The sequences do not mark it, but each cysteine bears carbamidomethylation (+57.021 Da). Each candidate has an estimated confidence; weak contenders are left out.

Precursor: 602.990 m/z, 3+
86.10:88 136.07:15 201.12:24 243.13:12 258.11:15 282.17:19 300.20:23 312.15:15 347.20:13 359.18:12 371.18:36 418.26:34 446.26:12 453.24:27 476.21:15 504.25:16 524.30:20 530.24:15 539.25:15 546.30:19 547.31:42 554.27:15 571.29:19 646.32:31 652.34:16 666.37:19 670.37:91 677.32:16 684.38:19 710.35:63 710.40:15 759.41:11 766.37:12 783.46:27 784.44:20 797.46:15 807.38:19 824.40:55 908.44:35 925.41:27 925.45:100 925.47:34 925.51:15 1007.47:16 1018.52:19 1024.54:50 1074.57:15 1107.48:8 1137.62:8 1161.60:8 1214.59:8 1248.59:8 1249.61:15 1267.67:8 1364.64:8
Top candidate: VSIIQELVTNYEASLK
Match probability: 90%
Modified residues: none; Matched intensity: 46%; Bonds covered: 7 of 15; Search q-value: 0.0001; From protein: N-alpha-acetyltransferase 16, NatA auxiliary subunit (NAA16, Q6N069); Position in protein: 339-354; Species: Homo sapiens; Observed mass: 1805.948 Da
Peaks accounted for:
ion	m/z
y4	418.26
y5	547.31
y7	824.40
y8	925.47
y9	1024.54
y10	1137.62
b3	300.20
b6	670.37
b7	783.46
y4-NH3++	201.12
y7-NH3	807.38
y8-NH3	908.44
y9-NH3++	504.25
y11-NH3	1249.61
b5-NH3	524.30
internal QE	258.11
immonium L/I	86.10
immonium Y	136.07

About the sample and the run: Derived from Homo sapiens. Sample details: strain: 201B7 induced pluripotent stem cell line (passage 32); material: cell lysate tryptic digest. The digesting enzyme was trypsin. Mass spectrometer: TripleTOF 5600.